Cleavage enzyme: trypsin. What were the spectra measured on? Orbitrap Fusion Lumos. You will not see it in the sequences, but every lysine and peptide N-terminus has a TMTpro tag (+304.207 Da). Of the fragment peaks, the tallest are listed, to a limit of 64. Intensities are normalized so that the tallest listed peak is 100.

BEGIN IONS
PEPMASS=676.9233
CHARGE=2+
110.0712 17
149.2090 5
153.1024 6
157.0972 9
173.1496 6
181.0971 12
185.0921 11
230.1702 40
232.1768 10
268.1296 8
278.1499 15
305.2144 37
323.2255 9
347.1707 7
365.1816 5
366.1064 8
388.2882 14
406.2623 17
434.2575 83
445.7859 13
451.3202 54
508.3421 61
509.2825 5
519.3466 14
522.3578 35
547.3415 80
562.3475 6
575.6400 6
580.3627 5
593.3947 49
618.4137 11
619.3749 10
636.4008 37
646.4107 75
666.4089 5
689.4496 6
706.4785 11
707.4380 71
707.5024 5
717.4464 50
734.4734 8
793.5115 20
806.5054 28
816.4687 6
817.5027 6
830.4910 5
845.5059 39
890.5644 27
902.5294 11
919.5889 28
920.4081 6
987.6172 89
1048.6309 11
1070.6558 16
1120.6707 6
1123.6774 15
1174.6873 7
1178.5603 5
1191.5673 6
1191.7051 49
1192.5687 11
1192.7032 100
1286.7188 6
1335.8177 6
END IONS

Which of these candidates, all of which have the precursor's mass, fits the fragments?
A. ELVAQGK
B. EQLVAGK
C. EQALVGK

Option A: ELVAQGK. Matching the b and y ions to the spectrum gives 12 for A, 6 for B and 6 for C.

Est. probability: 0.99
Peak labels:
451.3202: y1 +K
508.3421: y2 +G
636.4008: y3 +Q
707.4380: y4 +A
806.5054: y5 +V
919.5889: y6 +L
434.2575: b1 +E
547.3415: b2 +L
646.4107: b3 +V
717.4464: b4 +A
845.5059: b5 +Q
902.5294: b6 +G
619.3749: y3-NH3
406.2623: a1
519.3466: a2
618.4137: a3
689.4496: a4
305.2144: cleaved tag